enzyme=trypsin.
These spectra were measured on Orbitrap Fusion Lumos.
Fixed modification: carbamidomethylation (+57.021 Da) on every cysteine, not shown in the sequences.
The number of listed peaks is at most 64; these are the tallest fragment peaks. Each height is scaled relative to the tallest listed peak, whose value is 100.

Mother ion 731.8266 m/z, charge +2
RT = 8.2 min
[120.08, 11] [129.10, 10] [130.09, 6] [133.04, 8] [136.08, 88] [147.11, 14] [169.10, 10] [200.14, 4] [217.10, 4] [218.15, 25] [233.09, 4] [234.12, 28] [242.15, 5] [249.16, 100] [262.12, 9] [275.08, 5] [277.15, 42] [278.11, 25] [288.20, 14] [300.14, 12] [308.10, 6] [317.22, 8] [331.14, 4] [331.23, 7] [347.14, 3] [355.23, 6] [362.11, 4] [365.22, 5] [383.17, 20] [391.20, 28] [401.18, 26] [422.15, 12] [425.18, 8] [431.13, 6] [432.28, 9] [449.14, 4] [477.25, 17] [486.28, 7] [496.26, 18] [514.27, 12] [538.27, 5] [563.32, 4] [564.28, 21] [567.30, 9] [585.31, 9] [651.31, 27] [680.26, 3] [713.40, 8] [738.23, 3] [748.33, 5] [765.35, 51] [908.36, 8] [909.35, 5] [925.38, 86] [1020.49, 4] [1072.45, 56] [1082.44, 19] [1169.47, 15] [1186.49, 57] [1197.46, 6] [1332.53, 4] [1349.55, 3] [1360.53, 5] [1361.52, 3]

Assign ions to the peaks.
y1+ +K (147.11), y2+ +A (218.15), y3+ +V (317.22), y4+ +C (477.25), y5+ +S (564.28), y6+ +S (651.31), y7+ +N (765.35), y8+ +C (925.38), y9+ +F (1072.45), y10+ +N (1186.49), y11+ +Y (1349.55), b2+ +LY (277.15), b3+ +N (391.20), b4+ +F (538.27), y1-H2O+ (129.10), y1-NH3+ (130.09), y2-H2O+ (200.14), y7-NH3+ (748.33), y8-NH3+ (908.36), y10-NH3+ (1169.47), y11-NH3+ (1332.53), a2+ (249.16), int(NF-CO) (234.12), int(NF) (262.12), int(CN) (275.08), int(YN) (278.11), int(FC) (308.10), int(CVA) (331.14), int(SCV) (347.14), int(CNS) (362.11), int(NFC) (422.15), int(YNF) (425.18), int(CNSS) (449.14), immonium F (120.08), immonium C(cam) (133.04), immonium Y (136.08)

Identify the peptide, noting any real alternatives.
LYNFCNSSCVAK [99%]

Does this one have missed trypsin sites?
None.

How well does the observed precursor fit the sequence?
m/z calculated: 731.8263. Resulting error: +0.4 ppm.